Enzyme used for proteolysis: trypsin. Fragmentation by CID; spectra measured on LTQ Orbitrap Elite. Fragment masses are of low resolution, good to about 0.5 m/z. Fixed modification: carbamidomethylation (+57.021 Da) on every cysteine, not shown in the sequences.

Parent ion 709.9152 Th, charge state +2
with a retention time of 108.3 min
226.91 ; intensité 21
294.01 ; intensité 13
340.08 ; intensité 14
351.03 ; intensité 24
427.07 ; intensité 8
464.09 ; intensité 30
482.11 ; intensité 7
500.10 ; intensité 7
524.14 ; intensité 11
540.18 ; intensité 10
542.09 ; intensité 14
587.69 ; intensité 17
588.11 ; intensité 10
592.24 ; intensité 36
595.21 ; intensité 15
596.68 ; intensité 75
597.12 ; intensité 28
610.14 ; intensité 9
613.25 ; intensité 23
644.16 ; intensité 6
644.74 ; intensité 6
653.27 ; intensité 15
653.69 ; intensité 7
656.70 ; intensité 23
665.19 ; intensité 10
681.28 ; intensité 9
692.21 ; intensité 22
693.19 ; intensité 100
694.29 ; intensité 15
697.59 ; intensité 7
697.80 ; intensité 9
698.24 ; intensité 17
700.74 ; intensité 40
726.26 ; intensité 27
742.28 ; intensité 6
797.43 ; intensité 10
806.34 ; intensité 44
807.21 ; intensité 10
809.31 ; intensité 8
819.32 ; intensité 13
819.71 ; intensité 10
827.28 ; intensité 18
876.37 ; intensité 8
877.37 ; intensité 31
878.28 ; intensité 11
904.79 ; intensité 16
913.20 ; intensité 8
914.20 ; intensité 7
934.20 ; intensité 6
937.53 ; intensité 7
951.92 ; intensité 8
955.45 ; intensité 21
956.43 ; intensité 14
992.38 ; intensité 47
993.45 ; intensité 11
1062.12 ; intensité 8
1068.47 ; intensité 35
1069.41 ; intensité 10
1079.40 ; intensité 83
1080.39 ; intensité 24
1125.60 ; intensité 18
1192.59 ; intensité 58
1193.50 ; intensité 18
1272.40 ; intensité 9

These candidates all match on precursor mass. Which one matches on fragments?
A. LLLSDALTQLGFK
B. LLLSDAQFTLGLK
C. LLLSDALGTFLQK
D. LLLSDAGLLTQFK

Candidate A, LLLSDALTQLGFK. b and y ions with a match: 24 for A, 14 for B, 16 for C and 16 for D.

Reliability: 99%
Ions assigned:
226.91: b2+
294.01: y2+
340.08: b3+
351.03: y3+
427.07: b4+
464.09: y4+
524.14: b5-H2O+
540.18: y10++
542.09: b5+
592.24: y5+
595.21: b6-H2O+
596.68: y11++
613.25: b6+
644.16: y12-H2O++
653.27: y12++
693.19: y6+
694.29: y6+ 13C
698.24: a7+
700.74: parent-H2O++
726.26: b7+
806.34: y7+
807.21: y7+ 13C
809.31: b8-H2O+
827.28: b8+
877.37: y8+
878.28: y8+ 13C
937.53: b9-H2O+
955.45: b9+
956.43: b9+ 13C
992.38: y9+
993.45: y9+ 13C
1068.47: b10+
1069.41: b10+ 13C
1079.40: y10+
1080.39: y10+ 13C
1125.60: b11+
1192.59: y11+
1193.50: y11+ 13C